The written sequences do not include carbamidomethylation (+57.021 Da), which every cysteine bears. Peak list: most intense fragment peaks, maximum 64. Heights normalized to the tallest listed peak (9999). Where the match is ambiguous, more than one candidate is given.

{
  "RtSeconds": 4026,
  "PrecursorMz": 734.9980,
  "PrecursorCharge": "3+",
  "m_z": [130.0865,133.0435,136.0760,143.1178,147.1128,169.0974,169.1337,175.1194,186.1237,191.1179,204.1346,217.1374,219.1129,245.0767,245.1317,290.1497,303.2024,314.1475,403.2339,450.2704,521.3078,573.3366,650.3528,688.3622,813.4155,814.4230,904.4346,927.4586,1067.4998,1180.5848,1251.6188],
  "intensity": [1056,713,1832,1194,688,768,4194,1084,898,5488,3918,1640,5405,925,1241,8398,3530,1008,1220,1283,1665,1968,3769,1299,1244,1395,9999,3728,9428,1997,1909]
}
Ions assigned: no assignments
Matches: none found

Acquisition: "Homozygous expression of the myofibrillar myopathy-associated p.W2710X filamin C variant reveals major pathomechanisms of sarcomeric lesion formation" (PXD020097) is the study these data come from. Sample source (organism): Mus musculus. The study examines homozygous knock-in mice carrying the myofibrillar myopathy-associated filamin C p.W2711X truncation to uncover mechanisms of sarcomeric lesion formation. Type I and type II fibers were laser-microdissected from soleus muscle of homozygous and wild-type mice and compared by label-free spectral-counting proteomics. Sample details: material: soleus muscle fiber sarcoplasm, laser-microdissected; extract: tryptic digest. Digestion protease: trypsin. Measured on Q Exactive.